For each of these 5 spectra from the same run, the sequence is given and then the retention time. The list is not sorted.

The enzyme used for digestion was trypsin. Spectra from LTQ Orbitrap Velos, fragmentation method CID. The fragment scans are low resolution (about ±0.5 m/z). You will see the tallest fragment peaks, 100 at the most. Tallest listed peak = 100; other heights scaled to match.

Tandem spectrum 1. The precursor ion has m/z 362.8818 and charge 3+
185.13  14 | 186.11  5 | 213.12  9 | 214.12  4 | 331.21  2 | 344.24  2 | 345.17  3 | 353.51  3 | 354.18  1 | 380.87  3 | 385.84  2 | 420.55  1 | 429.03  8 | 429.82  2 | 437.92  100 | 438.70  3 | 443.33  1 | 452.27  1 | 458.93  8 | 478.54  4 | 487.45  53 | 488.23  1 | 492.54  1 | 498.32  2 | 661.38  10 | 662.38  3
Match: IVNVYHTLK
Certainty: 99%
Assignments:
- y4, 498.32
- y5, 661.38
- y6²⁺, 380.87
- y7²⁺, 437.92
- y8²⁺, 487.45
- b2, 213.12
- y7-H2O²⁺, 429.03
- a2, 185.13
- y5+i, 662.38
tR = 27.2 min

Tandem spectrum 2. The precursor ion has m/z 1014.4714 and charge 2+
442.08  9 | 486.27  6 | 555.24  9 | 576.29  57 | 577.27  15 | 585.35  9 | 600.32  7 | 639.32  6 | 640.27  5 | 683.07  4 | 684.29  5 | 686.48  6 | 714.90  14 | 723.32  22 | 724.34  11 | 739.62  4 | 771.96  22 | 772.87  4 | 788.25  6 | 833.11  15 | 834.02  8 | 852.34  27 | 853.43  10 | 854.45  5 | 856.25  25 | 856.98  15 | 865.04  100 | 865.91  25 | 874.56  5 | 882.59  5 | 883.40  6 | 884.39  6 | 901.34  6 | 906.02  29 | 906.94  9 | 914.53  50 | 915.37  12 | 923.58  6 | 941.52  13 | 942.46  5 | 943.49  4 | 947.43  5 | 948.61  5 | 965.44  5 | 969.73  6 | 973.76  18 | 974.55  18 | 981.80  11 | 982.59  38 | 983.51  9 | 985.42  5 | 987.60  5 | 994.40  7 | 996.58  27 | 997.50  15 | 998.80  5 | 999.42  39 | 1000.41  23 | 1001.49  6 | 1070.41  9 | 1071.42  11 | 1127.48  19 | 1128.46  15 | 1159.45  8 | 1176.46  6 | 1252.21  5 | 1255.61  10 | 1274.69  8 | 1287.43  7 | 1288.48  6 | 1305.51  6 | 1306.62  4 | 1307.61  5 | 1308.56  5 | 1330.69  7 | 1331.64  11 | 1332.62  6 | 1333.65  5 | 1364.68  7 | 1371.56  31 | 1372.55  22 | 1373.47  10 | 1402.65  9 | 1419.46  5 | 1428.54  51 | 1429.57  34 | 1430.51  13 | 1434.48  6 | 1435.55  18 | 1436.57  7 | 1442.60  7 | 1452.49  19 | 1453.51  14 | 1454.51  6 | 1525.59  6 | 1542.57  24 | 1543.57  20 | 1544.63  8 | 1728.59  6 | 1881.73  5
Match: TVVWNGPM[Oxidation]GAFEM[Oxidation]PNFAK
Certainty: 99%
Assignments:
- y5, 576.29
- y6, 723.32
- y7, 852.34
- y8, 999.42
- y9, 1070.41
- y10, 1127.48
- y12, 1371.56
- y12²⁺, 686.48
- y13, 1428.54
- y13²⁺, 714.90
- y14, 1542.57
- y14²⁺, 771.96
- y15²⁺, 865.04
- y16²⁺, 914.53
- b4, 486.27
- b5, 600.32
- b8, 901.34
- b11, 1176.46
- b12, 1305.51
- b13, 1452.49
- b17, 1881.73
- y10-H2O²⁺, 555.24
- y14-NH3, 1525.59
- b6-H2O, 639.32
- b8-H2O, 883.40
- b8-NH3, 884.39
- b11-NH3, 1159.45
- b13-H2O, 1434.48
- b13-NH3, 1435.55
- y5+i, 577.27
- y6+i, 724.34
- y7+i, 853.43
- y8+i, 1000.41
- y10+i, 1128.46
- b12+i, 1306.62
- y12+i, 1372.55
- y13+i, 1429.57
- b13-NH3+i, 1436.57
- b13+i, 1453.51
- y14+i, 1543.57
tR = 58.6 min

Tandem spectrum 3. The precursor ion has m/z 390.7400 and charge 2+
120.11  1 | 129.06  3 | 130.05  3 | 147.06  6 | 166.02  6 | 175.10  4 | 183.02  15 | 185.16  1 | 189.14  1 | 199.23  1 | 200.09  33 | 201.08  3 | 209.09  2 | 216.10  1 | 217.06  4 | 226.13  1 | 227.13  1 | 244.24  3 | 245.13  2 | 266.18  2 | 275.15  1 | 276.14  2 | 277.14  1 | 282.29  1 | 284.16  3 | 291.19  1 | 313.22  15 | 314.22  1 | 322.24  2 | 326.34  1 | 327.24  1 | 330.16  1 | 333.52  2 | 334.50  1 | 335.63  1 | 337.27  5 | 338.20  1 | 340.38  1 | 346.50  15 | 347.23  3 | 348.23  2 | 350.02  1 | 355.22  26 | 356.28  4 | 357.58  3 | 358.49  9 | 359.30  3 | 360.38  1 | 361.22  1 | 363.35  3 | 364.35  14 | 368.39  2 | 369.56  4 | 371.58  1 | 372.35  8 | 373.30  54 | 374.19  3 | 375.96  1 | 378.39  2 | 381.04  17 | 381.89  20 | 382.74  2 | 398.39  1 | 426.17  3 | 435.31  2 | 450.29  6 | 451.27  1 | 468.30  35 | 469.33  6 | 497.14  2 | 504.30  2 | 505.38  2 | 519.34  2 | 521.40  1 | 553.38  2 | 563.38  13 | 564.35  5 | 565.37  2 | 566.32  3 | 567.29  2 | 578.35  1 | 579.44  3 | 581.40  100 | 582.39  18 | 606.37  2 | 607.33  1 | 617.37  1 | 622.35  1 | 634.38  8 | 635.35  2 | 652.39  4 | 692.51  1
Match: AQLIAHK
Certainty: 99%
Assignments:
- y1, 147.06
- y2, 284.16
- y3, 355.22
- y4, 468.30
- y5, 581.40
- b2, 200.09
- b3, 313.22
- b6, 634.38
- y1-H2O, 129.06
- y1-NH3, 130.05
- y2-H2O, 266.18
- y3-H2O, 337.27
- y4-H2O, 450.29
- y5-H2O, 563.38
- b2-NH3, 183.02
- a6, 606.37
- parent-H2O²⁺, 381.89
- y3+i, 356.28
- y5+i, 582.39
- b6+i, 635.35
tR = 13.1 min

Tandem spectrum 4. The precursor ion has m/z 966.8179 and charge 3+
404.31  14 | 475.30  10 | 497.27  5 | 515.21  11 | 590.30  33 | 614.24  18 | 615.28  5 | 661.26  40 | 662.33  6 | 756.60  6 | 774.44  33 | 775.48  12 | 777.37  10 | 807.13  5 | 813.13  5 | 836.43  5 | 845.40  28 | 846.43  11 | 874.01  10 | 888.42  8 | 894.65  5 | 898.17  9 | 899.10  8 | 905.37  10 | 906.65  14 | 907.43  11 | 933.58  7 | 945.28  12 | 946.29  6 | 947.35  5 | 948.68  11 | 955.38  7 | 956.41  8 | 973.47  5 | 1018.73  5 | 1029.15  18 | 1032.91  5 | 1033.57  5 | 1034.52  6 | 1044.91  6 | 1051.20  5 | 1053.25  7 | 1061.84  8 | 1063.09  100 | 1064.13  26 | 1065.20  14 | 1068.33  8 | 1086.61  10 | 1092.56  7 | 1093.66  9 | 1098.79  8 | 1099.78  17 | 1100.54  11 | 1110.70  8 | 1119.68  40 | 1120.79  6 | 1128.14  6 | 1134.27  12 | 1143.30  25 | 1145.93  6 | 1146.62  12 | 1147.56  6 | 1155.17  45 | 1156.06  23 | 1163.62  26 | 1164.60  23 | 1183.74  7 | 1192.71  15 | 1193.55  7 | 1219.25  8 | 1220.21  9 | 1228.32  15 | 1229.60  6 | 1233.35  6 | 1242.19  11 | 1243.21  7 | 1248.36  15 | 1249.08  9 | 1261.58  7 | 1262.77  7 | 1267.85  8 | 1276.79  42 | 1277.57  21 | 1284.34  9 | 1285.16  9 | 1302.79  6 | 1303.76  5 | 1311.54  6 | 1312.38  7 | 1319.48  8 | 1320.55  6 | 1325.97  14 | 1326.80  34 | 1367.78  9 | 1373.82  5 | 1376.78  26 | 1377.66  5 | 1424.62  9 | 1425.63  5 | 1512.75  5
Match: GSDGVVVYQQLDYTADTLQALADAGVTK
Certainty: 99%
Assignments:
- y4, 404.31
- y5, 475.30
- y6, 590.30
- y7, 661.26
- y8, 774.44
- y9, 845.40
- y10, 973.47
- y11, 1086.61
- y13, 1302.79
- y14, 1373.82
- y18²⁺, 933.58
- y20²⁺, 1061.84
- y21²⁺, 1143.30
- y22²⁺, 1192.71
- y23²⁺, 1242.19
- b6, 515.21
- b7, 614.24
- b8, 777.37
- b9, 905.37
- b10, 1033.57
- b11, 1146.62
- b12, 1261.58
- b13, 1424.62
- b20²⁺, 1063.09
- b21²⁺, 1119.68
- b22²⁺, 1155.17
- b24²⁺, 1248.36
- b25²⁺, 1276.79
- b26²⁺, 1325.97
- b27²⁺, 1376.78
- b6-H2O, 497.27
- b9-NH3, 888.42
- b27-H2O²⁺, 1367.78
- b7+i, 615.28
- y7+i, 662.33
- y8+i, 775.48
- y9+i, 846.43
- b11+i, 1147.56
- b12+i, 1262.77
- y13+i, 1303.76
- b13+i, 1425.63
tR = 78.7 min

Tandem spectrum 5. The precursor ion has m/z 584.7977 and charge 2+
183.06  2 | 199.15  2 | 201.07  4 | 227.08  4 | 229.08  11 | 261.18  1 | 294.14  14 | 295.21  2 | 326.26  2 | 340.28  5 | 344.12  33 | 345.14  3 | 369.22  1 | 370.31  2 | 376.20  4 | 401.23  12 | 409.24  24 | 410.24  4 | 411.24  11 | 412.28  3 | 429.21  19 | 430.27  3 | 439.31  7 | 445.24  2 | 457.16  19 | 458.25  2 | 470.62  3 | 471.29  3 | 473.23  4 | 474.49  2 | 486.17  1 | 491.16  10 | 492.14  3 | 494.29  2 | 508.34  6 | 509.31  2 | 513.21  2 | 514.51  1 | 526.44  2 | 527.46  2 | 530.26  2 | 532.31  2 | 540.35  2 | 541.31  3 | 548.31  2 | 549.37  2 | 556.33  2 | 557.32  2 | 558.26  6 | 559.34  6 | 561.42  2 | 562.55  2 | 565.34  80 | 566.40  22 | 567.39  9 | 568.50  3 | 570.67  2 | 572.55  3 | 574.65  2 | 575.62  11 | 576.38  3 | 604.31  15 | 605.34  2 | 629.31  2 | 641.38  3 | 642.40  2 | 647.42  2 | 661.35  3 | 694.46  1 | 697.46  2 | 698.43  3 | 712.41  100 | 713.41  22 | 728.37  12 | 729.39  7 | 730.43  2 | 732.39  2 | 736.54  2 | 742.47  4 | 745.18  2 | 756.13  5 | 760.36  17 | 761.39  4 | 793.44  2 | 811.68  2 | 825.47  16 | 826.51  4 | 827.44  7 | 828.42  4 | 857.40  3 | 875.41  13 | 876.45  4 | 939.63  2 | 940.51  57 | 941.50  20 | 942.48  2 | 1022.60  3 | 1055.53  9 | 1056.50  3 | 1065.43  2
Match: LDDLFGVDFK
Certainty: 99%
Assignments:
- y2, 294.14
- y3, 409.24
- y4, 508.34
- y5, 565.34
- y6, 712.41
- y7, 825.47
- y8, 940.51
- y9, 1055.53
- b2, 229.08
- b3, 344.12
- b4, 457.16
- b5, 604.31
- b6, 661.35
- b7, 760.36
- b8, 875.41
- b9, 1022.60
- b4-H2O, 439.31
- b7-H2O, 742.47
- b8-H2O, 857.40
- a2, 201.07
- a4, 429.21
- parent-H2O²⁺, 575.62
- y3+i, 410.24
- b4+i, 458.25
- y4+i, 509.31
- y5+i, 566.40
- b5+i, 605.34
- y6+i, 713.41
- b7+i, 761.39
- y7+i, 826.51
- b8+i, 876.45
- y8+i, 941.50
- y9+i, 1056.50
tR = 74.2 min